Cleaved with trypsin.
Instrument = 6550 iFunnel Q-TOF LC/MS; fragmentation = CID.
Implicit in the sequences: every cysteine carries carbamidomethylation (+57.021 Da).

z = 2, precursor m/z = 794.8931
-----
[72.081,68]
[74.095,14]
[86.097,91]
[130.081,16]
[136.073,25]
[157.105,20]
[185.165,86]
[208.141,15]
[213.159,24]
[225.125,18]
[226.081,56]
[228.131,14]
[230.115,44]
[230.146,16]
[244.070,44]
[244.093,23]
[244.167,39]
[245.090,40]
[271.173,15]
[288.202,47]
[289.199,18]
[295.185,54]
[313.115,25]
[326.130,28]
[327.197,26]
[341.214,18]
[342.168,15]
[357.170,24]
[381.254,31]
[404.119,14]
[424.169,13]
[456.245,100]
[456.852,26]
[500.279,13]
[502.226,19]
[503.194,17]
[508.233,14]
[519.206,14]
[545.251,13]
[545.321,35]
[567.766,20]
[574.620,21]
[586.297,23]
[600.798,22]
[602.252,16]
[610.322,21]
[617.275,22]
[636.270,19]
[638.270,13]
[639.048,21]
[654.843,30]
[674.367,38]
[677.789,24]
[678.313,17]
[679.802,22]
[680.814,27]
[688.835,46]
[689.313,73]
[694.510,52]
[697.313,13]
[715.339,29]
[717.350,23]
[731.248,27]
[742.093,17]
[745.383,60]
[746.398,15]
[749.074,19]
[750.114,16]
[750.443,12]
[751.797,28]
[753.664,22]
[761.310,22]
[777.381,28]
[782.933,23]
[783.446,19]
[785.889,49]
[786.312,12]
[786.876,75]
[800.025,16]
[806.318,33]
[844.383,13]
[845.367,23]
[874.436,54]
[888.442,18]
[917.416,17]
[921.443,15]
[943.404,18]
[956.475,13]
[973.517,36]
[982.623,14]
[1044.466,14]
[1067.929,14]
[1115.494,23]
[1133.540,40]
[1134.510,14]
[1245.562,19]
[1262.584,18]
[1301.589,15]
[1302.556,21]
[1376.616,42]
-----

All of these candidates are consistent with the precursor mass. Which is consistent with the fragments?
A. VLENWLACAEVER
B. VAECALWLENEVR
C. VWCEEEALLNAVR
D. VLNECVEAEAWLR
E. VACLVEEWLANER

D. The b and y ion matches total 4 for A, 0 for B, 0 for C, 16 for D and 0 for E.

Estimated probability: 0.99
Ion assignments: 288.202 [y2 +LR], 545.321 [y4 +AW], 674.367 [y5 +E], 874.436 [y7 +EA], 973.517 [y8 +V], 1133.540 [y9 +C], 1262.584 [y10 +E], 1376.616 [y11 +N], 213.159 [b2 +VL], 327.197 [b3 +N], 456.245 [b4 +E], 715.339 [b6 +CV], 844.383 [b7 +E], 1044.466 [b9 +AE], 1115.494 [b10 +A], 1301.589 [b11 +W], 271.173 [y2-NH3], 956.475 [y8-NH3], 1245.562 [y10-NH3], 679.802 [y11-H2O²⁺], 185.165 [a2], 785.889 [p-H2O²⁺], 404.119 [internal NEC], 503.194 [internal NECV], 72.081 [Imm-V], 86.097 [Imm-L/I]